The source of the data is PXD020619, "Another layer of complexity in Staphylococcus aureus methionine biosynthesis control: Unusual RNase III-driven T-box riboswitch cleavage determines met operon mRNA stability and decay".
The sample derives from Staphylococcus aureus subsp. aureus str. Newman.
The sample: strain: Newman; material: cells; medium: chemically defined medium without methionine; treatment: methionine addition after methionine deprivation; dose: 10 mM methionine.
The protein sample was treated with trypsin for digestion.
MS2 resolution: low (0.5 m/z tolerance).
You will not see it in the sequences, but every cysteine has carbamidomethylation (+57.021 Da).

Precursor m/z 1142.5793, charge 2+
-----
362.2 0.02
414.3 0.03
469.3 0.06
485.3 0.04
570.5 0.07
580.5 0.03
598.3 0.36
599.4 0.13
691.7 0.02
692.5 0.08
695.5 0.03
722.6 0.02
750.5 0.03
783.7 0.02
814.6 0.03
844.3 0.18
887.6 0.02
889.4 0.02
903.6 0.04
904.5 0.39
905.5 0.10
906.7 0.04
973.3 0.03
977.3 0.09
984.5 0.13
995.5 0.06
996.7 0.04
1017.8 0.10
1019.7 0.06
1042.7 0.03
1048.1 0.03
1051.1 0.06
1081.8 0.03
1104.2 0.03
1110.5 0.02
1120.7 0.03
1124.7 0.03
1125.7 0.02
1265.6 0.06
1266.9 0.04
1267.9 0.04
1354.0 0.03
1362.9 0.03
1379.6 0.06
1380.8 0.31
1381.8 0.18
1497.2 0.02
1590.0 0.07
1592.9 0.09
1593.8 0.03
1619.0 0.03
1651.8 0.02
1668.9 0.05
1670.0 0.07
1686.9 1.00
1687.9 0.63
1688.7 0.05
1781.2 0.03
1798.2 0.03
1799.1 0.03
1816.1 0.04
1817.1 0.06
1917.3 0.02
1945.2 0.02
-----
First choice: IAFHEPPINTFLPDSTYWK(+8.01) (confident)
Modifications: a heavy SILAC label on K19 | Matched intensity: 77% | Protein match: Uncharacterized hydrolase SAV2581 (SAV2581, Q99R57) | Precursor neutral mass: 2283.144 Da | Order taken from the database: I1-F3, P7-I8, P13-D14, S15-K19
Marked peaks: [(469.3, "b4"), (570.5, "a5"), (580.5, "b5-H2O"), (598.3, "b5"), (599.4, "b5 M+1"), (692.5, "y5"), (695.5, "b6"), (844.3, "y14²⁺"), (904.5, "y7"), (977.3, "y16²⁺"), (1017.8, "y8"), (1019.7, "b9"), (1120.7, "b10"), (1265.6, "y10"), (1267.9, "b11"), (1379.6, "y11"), (1380.8, "b12"), (1381.8, "b12 M+1"), (1590.0, "y13"), (1592.9, "b14"), (1593.8, "b14 M+1"), (1651.8, "a15"), (1668.9, "y14-H2O"), (1670.0, "y14-NH3"), (1686.9, "y14"), (1687.9, "y14 M+1"), (1816.1, "y15"), (1817.1, "y15 M+1")]